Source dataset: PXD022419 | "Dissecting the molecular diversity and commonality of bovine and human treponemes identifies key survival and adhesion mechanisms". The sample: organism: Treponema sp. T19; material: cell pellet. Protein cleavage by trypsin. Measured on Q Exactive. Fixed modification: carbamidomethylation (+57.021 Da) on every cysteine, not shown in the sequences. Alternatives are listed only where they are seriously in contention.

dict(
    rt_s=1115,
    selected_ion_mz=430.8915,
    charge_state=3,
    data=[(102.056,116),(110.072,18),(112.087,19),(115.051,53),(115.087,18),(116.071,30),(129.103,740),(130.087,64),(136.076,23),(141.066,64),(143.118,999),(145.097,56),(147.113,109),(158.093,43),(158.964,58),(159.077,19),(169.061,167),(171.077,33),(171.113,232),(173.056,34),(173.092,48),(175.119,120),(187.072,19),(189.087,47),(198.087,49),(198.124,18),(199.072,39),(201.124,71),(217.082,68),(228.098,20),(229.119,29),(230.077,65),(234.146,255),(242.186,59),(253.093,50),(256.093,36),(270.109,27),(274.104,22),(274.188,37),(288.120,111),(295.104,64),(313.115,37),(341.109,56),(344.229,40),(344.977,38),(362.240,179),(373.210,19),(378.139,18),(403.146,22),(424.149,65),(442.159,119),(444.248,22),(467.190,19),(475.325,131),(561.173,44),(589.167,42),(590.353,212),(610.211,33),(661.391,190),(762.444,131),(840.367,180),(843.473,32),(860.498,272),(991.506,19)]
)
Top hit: AVEGGDTADIKSK
Estimated confidence: 99%
Chemical formula: C53H91N15O22
Calculated mass: 1289.6463 Da
Mass error: +4.9 ppm
Cleavages seen: 9 of 12
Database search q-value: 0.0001
Measured neutral mass: 1289.653 Da
Peaks accounted for: E immonium = 102.056 | internal-GG = 115.051 | y1-H2O+ = 129.103 | y1-NH3+ = 130.087 | a2+ = 143.118 | internal-TA-CO = 145.097 | y1+ = 147.113 | internal-EG-CO = 159.077 | internal-EG-H2O = 169.061 | b2+ = 171.113 | internal-GD = 173.056 | internal-TA = 173.092 | internal-EG = 187.072 | internal-DT-CO = 189.087 | internal-DT-H2O = 199.072 | internal-VE-CO = 201.124 | internal-DT = 217.082 | internal-VE = 229.119 | internal-GGD = 230.077 | y2+ = 234.146 | internal-IK = 242.186 | internal-GDT-H2O = 256.093 | internal-DTA-H2O = 270.109 | internal-GDT = 274.104 | internal-DTA = 288.120 | y3-H2O+ = 344.229 | y3+ = 362.240 | y7-NH3++ = 373.210 | internal-DTAD = 403.146 | internal-DIKS = 444.248 | y4+ = 475.325 | y5+ = 590.353 | y6+ = 661.391 | y7+ = 762.444 | y10+ = 991.506